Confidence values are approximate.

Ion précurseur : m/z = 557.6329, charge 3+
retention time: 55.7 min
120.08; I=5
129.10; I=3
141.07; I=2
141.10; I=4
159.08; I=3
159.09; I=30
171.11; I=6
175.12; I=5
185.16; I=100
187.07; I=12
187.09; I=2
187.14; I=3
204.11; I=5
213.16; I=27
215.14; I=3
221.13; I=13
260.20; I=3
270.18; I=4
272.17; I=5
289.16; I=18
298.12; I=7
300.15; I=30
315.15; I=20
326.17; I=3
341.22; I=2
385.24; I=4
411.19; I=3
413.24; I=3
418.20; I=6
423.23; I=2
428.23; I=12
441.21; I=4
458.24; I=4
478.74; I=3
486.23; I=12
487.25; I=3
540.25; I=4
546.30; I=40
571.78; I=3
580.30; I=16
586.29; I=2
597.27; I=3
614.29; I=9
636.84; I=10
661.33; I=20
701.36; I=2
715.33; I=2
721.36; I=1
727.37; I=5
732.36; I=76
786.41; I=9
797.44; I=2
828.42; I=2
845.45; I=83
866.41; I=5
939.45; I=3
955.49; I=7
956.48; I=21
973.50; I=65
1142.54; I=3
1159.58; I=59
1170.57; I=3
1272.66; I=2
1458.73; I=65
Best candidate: VLGEIWQIADKENR - confident, 99%
Calculated mass: 1669.8788 Da | Precursor error: -1.1 ppm | Explained intensity: 87% | Cleavages seen: 13 of 13
Fragment ions:
120.08; I=5 n/a
129.10; I=3 n/a
141.07; I=2 n/a
141.10; I=4 n/a
159.08; I=3 internal-GE-CO
159.09; I=30 imm W
171.11; I=6 internal-LG
175.12; I=5 y1
185.16; I=100 a2
187.07; I=12 internal-GE
187.09; I=2 n/a
187.14; I=3 n/a
204.11; I=5 n/a
213.16; I=27 b2
215.14; I=3 n/a
221.13; I=13 n/a
260.20; I=3 n/a
270.18; I=4 b3
272.17; I=5 n/a
289.16; I=18 y2
298.12; I=7 n/a
300.15; I=30 internal-LGE
315.15; I=20 internal-WQ
326.17; I=3 n/a
341.22; I=2 n/a
385.24; I=4 n/a
411.19; I=3 n/a
413.24; I=3 internal-LGEI
418.20; I=6 y3
423.23; I=2 y7²⁺
428.23; I=12 internal-IWQ
441.21; I=4 n/a
458.24; I=4 n/a
478.74; I=3 y8-NH3²⁺
486.23; I=12 internal-GEIW
487.25; I=3 y8²⁺
540.25; I=4 n/a
546.30; I=40 y4
571.78; I=3 y9-NH3²⁺
580.30; I=16 y9²⁺
586.29; I=2 n/a
597.27; I=3 n/a
614.29; I=9 n/a
636.84; I=10 y10²⁺
661.33; I=20 y5
701.36; I=2 y11²⁺
715.33; I=2 y6-NH3
721.36; I=1 n/a
727.37; I=5 n/a
732.36; I=76 y6
786.41; I=9 y13²⁺
797.44; I=2 n/a
828.42; I=2 y7-NH3
845.45; I=83 y7
866.41; I=5 n/a
939.45; I=3 n/a
955.49; I=7 y8-H2O
956.48; I=21 y8-NH3
973.50; I=65 y8
1142.54; I=3 n/a
1159.58; I=59 y9
1170.57; I=3 n/a
1272.66; I=2 y10
1458.73; I=65 y12

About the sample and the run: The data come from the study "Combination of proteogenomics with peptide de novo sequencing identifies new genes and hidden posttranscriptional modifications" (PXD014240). organism=Sordaria macrospora. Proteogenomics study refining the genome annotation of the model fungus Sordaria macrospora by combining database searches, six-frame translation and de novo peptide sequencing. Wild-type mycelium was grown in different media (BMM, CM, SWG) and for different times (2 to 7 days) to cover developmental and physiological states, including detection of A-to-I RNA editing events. Experimental condition: strain: R19027 (wild type); genotype: wild type; genome: PRJNA391581; material: mycelium; time: 7 days; medium: BMM liquid medium; method: trypsin digestion, pH 8. Cleavage enzyme: trypsin.